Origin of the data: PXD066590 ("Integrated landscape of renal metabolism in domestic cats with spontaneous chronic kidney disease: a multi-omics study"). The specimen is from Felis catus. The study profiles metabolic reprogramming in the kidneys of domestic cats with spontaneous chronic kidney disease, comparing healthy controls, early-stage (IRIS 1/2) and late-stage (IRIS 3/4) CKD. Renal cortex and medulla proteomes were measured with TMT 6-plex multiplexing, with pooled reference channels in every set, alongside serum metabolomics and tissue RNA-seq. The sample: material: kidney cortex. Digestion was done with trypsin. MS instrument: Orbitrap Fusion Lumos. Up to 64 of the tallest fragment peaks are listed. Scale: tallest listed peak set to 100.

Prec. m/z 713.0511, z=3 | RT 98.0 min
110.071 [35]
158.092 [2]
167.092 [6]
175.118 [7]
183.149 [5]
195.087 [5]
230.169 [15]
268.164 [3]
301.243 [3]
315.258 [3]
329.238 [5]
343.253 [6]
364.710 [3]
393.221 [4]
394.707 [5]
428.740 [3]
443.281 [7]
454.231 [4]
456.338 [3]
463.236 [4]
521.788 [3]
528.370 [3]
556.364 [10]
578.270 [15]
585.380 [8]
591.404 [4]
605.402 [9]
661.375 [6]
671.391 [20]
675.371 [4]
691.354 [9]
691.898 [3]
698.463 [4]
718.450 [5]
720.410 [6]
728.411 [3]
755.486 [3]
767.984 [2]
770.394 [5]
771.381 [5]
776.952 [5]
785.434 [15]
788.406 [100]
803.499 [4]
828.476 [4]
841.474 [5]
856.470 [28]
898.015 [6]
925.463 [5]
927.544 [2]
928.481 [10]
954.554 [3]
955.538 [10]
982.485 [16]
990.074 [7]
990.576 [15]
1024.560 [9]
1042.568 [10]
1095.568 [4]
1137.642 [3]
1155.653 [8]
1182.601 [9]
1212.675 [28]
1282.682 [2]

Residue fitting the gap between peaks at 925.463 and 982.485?
The step is 57.022; glycine (G) has residue mass 57.021 and matches it.

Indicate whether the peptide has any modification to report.
Yes. Mods: a TMT 6/10/11-plex tag on the N-terminus and deamidation on N4.

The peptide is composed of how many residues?
20 residues in total.

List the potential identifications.
(tmt)-VNIN(deam)GGAVSLGHPIGMSGAR
Certainty: 0.99

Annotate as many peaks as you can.
110.071 is imm H, 158.092 is y1-NH3, 167.092 is int(GH-CO), 175.118 is y1, 195.087 is int(GH), 230.169 is intact tag, 268.164 is int(PIG), 301.243 is a1, 329.238 is b1, 394.707 is y8 2+, 443.281 is b2, 454.231 is y9-H2O 2+, 463.236 is y9 2+, 528.370 is a3, 556.364 is b3, 578.270 is y6, 671.391 is b4, 675.371 is b12 2+, 691.354 is y7, 728.411 is b5, 770.394 is y8-H2O, 771.381 is y8-NH3, 785.434 is b6, 788.406 is y8, 828.476 is a7, 856.470 is b7, 925.463 is y9, 927.544 is a8, 955.538 is b8, 982.485 is y10, 1024.560 is b9-H2O, 1042.568 is b9, 1095.568 is y11, 1137.642 is b10-H2O, 1155.653 is b10, 1182.601 is y12, 1212.675 is b11

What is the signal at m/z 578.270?
At m/z 578.270: y6, corresponding to the last 6 residues (GMSGAR), charge 1+.